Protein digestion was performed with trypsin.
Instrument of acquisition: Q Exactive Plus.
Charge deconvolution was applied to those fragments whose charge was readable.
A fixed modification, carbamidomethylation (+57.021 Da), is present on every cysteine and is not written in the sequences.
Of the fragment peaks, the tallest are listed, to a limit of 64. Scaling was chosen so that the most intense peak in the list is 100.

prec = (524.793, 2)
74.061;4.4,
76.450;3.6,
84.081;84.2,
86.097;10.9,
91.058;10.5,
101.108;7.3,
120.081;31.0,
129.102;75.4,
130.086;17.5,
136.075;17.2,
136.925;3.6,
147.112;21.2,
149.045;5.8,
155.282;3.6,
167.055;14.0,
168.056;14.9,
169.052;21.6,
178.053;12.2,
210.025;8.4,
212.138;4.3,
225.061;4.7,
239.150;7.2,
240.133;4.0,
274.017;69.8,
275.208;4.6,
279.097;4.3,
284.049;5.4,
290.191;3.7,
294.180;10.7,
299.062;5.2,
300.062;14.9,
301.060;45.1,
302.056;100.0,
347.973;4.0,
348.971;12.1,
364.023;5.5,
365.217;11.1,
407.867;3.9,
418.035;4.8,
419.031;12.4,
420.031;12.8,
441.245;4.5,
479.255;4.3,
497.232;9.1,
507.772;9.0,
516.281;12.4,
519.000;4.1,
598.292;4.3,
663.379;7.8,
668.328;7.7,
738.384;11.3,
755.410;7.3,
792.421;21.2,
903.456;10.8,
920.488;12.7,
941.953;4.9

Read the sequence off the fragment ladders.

The precursor's neutral mass is 1047.571 Da, given m/z 524.793 and charge 2+.

y series from the C-terminal end, starting value H2O + H+ (19.018):
y1 147.112: +128.094 = K
y2 294.180: +147.068 = F
y3 365.217: +71.037 = A
y4 479.255: +114.038 = N
y6 663.379: +184.124 = a gap that fits A + L/I (order open)
y7 792.421: +129.042 = E
y8 920.488: +128.067 = Q
Difference between MH+ and the last y ion: 128.09 = K

These singly charged ions give only part of the sequence: KQE<gap 184.124>NAFK.

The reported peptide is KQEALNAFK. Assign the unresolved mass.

- AL: calculated 184.121, observed 184.124
Whole peptide: calculated 1047.571 Da, measured 1047.571.

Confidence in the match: very high, 99%
Labelled peaks: Imm-K-NH3 = 84.081, Imm-L/I = 86.097, a1 = 101.108, Imm-F = 120.081, y1-H2O = 129.102, y1-NH3 = 130.086, y1 = 147.112, b2-H2O = 239.150, y4^2+ = 240.133, y2 = 294.180, y3 = 365.217, y4 = 479.255, prec-NH3^2+ = 516.281, y6 = 663.379, y7 = 792.421, y8-NH3 = 903.456, y8 = 920.488